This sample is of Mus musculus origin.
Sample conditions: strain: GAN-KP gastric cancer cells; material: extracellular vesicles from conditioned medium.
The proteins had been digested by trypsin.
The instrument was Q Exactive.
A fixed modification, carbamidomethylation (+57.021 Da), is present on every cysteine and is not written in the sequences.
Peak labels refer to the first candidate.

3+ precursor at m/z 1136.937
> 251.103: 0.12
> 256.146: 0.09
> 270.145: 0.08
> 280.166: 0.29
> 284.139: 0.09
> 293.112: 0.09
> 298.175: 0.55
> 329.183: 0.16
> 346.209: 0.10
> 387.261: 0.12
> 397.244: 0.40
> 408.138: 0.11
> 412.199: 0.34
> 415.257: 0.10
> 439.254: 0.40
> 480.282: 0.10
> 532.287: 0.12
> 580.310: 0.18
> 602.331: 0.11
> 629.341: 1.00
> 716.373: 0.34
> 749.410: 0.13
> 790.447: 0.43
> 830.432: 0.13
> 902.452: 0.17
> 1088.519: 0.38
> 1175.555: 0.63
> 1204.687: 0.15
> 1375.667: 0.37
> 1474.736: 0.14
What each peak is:
| m/z | ion |
|---|---|
| 629.341 | y(5) |
| 1175.555 | y(10) |
| 298.175 | b(3)-H2O |
| 397.244 | b(4)-H2O |
| 439.254 | PIID internal |
| 1088.519 | y(9) |
| 1375.667 | y(12) |
| 716.373 | y(6) |
| 412.199 | PWQ internal |
| 580.310 | PTAPNV internal |
| 902.452 | y(7) |
| 329.183 | y(3)-NH3 |
| 1204.687 | b(12) |
| 1474.736 | y(13) |
| 532.287 | y(4) |
| 387.261 | a(4) |
| 408.138 | DYE internal |
| 480.282 | PLPTA internal |
| 415.257 | b(4) |
| 346.209 | y(3) |
| 284.139 | PW internal |
| 256.146 | PW-CO internal |
| 293.112 | YE internal |
| 270.145 | PTA internal |
Candidate: ITTVPLPTAPNVPIIDYEVSISGEWSPWQAK
Confidence in the match: probable, 90%
Close rivals: -
Modified residues: none; Chemical formula: C159H242N36O47; Share of listed intensity explained: 84%; Protein: Cytoplasmic dynein 1 heavy chain 1 (Dync1h1, Q9JHU4); Residues: 2519-2549; Species: Mus musculus; Residues the ladder does not order: I1-V4, P5-V12, P13-E18, S20-I21, G23-E24, Q29-K31